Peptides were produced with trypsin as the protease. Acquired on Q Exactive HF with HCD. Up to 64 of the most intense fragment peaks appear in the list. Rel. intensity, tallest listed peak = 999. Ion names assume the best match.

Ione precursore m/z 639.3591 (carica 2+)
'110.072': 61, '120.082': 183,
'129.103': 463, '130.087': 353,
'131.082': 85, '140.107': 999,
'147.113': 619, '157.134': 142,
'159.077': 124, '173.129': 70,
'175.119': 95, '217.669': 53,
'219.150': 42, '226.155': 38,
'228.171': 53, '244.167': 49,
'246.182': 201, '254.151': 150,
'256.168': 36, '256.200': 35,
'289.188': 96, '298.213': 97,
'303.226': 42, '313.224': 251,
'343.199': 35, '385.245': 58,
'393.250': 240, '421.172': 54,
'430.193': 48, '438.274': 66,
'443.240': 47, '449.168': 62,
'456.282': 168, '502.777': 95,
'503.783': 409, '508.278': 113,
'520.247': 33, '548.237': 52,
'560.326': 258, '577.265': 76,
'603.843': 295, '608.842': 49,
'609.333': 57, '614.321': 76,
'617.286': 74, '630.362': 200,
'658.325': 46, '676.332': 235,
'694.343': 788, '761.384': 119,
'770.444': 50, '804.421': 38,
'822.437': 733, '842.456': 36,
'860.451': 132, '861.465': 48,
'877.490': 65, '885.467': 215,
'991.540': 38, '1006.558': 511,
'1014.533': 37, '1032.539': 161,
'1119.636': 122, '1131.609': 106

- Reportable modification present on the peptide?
  Yes, record propionylation on K4.

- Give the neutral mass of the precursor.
  Neutral mass: 1276.704 Da; formula: (m/z − 1.00728) × 2.

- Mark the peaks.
  120.08 = Imm-F; 129.10 = y1-H2O; 130.09 = y1-NH3; 131.08 = a2; 147.11 = y1; 159.08 = b2; 228.17 = y2-H2O; 244.17 = a3; 246.18 = y2; 254.15 = b3-H2O; 298.21 = internal-IK(prop); 313.22 = internal-K(prop)K; 385.25 = internal-SIK(prop); 393.25 = y3; 430.19 = internal-KGED; 438.27 = b4-H2O; 443.24 = b8²⁺; 449.17 = internal-GEDF; 456.28 = b4; 503.78 = y8²⁺; 508.28 = y4; 560.33 = y9²⁺; 603.84 = y10²⁺; 676.33 = y6-H2O; 694.34 = y6; 770.44 = b7; 804.42 = y7-H2O; 822.44 = y7; 885.47 = b8; 1006.56 = y8; 1014.53 = b9-H2O; 1032.54 = b9; 1119.64 = y9; 1131.61 = b10

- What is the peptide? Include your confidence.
  ASIK(prop)KGEDFVK [0.90]

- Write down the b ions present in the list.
  b2, b4, b7, b8, b9 and b10.

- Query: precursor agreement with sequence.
  theoretical_mz=639.3586; error=+0.7 ppm.

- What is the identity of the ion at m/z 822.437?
  Peak at m/z 822.437, assigned y7: the last 7 residues (KGEDFVK), charge 1+.

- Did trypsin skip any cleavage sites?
  It contains 1, located after K5.